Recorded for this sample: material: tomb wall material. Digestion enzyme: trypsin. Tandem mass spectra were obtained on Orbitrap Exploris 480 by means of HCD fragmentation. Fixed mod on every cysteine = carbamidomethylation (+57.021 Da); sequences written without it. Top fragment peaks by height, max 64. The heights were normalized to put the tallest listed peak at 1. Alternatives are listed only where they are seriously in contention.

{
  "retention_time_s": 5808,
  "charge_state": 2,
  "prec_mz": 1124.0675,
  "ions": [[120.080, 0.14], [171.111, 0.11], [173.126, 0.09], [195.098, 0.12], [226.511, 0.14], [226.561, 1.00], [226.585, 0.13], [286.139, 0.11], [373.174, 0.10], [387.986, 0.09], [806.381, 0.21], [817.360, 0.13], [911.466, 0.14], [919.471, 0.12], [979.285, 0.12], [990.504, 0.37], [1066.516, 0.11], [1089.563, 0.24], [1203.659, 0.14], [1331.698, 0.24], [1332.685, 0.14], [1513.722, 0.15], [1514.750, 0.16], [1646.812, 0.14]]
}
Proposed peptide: AVDSLDTDVEIVAINDLTDTK
How sure: fairly confident
Modifications: none | Chemical formula: C95H159N23O39 | Precursor error: +1.7 ppm | Intensity explained: 40% | Backbone bonds with an ion: 10 of 20 | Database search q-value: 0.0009 | Neutral mass: 2246.120 Da
Peak labels:
171.111 → b2+
286.139 → b3+
373.174 → b4+
806.381 → y7+
817.360 → b8+
919.471 → y8+
990.504 → y9+
1089.563 → y10+
1331.698 → y12+
1646.812 → y15+